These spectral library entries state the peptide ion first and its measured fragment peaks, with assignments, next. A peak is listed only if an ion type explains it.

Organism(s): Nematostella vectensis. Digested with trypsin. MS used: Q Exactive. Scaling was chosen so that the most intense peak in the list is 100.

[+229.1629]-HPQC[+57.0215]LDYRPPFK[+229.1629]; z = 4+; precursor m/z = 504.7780
101.071 13 Imm-Q
110.071 9 Imm-H
112.087 5 Imm-R-NH3
120.080 3 Imm-F
133.043 8 Imm-C(cam)
136.075 11 Imm-Y
198.123 10 int. PQ-CO
226.118 22 int. PQ
230.169 95 tag ion
320.170 10 int. YR
339.233 47 a(1)
367.228 100 b(1)
376.274 33 y(1)
386.147 5 int. PQC[+57.0215]
389.147 5 int. C[+57.0215]LD
464.279 4 b(2)
523.342 5 y(2)
564.343 16 a(3)
592.338 20 b(3)
620.394 15 y(3)
717.446 51 y(4)
724.373 6 a(4)
752.368 7 b(4)
980.477 4 b(6)
1036.610 73 y(6)
1151.636 19 y(7)
1264.719 12 y(8)
1424.749 34 y(9)
1535.783 15 y(10)-NH3
1552.807 9 y(10)
1632.835 4 y(11)-NH3
Reliability: 0.99

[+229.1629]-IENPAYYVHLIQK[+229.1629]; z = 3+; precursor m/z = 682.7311
110.071 100 Imm-H
136.075 80 Imm-Y
209.139 3 int. VH-CO
223.154 10 int. HL-CO
230.169 41 tag ion
237.133 5 int. VH
251.149 14 int. HL
315.258 5 a(1)
343.253 11 b(1)
350.216 3 int. VHL
364.232 2 int. HLI
376.274 29 y(1)
400.195 3 int. YVH
472.295 7 b(2)
486.321 3 y(2)-H2O
487.305 8 y(2)-NH3
504.332 36 y(2)
586.337 34 b(3)
617.414 51 y(3)
726.430 3 a(5)
730.498 35 y(4)
754.425 54 b(5)
867.556 30 y(5)
889.494 9 a(6)
917.488 49 b(6)
966.621 5 y(6)
1052.552 5 a(7)
1080.550 33 b(7)
1129.677 3 y(7)
1179.618 24 b(8)
1316.676 12 b(9)
Reliability: 0.99

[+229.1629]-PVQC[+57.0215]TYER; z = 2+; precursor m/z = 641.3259
101.070 3 Imm-Q
102.054 4 Imm-E
112.086 9 Imm-R-NH3
133.041 5 Imm-C(cam)
136.074 37 Imm-Y
158.092 12 y(1)-NH3
175.118 84 y(1)
230.169 100 tag ion
287.134 7 y(2)-NH3
304.160 5 y(2)
398.295 11 a(2)
426.289 21 b(2)
450.195 4 y(3)-NH3
467.223 5 y(3)
526.352 5 a(3)
554.347 23 b(3)
568.269 6 y(4)
686.380 5 a(4)
714.376 12 b(4)
728.299 6 y(5)
787.430 8 a(5)
797.414 8 b(5)-H2O
815.423 26 b(5)
839.332 4 y(6)-NH3
856.356 13 y(6)
950.491 8 a(6)
955.427 10 y(7)
960.476 4 b(6)-H2O
978.485 15 b(6)
Reliability: 0.99

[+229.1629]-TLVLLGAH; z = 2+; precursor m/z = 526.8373
110.071 67 Imm-H
156.076 100 y(1)
209.103 4 y(2)-H2O
227.113 11 y(2)
230.170 28 tag ion
284.134 8 y(3)
331.217 8 b(1)
397.218 3 y(4)
416.306 3 a(2)
444.302 18 b(2)
515.374 5 a(3)
543.369 45 b(3)
628.456 2 a(4)
656.453 40 b(4)
769.535 13 b(5)
826.557 24 b(6)
897.595 5 b(7)
Reliability: 0.99

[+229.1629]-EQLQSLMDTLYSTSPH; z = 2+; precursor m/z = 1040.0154
104.053 6 Imm-M
110.071 29 Imm-H
136.075 14 Imm-Y
138.066 3 y(1)-H2O
156.076 98 y(1)
185.091 3 int. SP
215.138 2 int. TL
217.081 3 int. DT
230.169 11 tag ion
235.118 78 y(2)-H2O
247.073 2 int. MD
251.101 2 int. YS
253.128 100 y(2)
322.149 5 y(3)-H2O
330.110 6 int. MDT-H2O
331.216 5 a(1)
340.160 10 y(3)
348.120 3 int. MDT
359.211 13 b(1)
441.207 5 y(4)
447.190 2 int. SLMD
459.274 3 a(2)
487.269 20 b(2)
528.239 9 y(5)
572.358 6 a(3)
600.353 17 b(3)
691.301 5 y(6)
700.415 4 a(4)
728.410 29 b(4)
787.447 2 a(5)
797.431 15 b(5)-H2O
815.442 28 b(5)
900.531 4 a(6)
905.431 2 y(8)
910.515 22 b(6)-H2O
928.525 32 b(6)
1059.565 17 b(7)
1156.581 2 b(8)-H2O
1174.592 24 b(8)
1247.645 2 a(9)
1257.628 14 b(9)-H2O
1275.639 28 b(9)
1360.729 3 a(10)
1370.712 8 b(10)-H2O
1388.722 11 b(10)
1523.790 2 a(11)
1551.786 6 b(11)
1620.805 2 b(12)-H2O
1638.816 2 b(12)
1721.853 2 b(13)-H2O
Reliability: 0.99